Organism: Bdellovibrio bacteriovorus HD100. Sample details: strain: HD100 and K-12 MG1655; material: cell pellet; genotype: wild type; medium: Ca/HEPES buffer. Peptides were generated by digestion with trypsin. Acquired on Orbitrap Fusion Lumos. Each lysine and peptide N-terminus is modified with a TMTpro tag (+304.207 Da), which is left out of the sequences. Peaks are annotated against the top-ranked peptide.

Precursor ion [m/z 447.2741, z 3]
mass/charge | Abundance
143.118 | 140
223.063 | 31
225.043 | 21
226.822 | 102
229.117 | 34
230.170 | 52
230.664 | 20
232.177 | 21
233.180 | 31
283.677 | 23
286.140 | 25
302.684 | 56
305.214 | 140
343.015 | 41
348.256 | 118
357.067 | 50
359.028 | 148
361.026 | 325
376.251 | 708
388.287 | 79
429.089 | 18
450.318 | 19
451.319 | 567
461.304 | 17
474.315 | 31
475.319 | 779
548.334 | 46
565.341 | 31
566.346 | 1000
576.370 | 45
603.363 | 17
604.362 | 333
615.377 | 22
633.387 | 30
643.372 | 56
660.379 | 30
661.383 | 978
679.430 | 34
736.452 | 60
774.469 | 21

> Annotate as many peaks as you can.
y1 at 451.319, y2 at 566.346, y2²⁺ at 283.677, y3 at 679.430, y4 at 736.452, b1 at 376.251, b2 at 475.319, b3 at 604.362, b4 at 661.383, b5 at 774.469, y2-H2O at 548.334, b4-H2O at 643.372, a1 at 348.256, a3 at 576.370, a4 at 633.387, internal VE at 229.117, internal VEG at 286.140, cleaved tag at 305.214

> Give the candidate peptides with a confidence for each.
AVEGLDK (98%)

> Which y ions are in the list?
y1, y2, y3 and y4.

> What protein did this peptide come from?
Methylisocitrate lyase (Bd2502, Q6MKA5), residues 167 to 173.

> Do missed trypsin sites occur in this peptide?
No missed cleavages.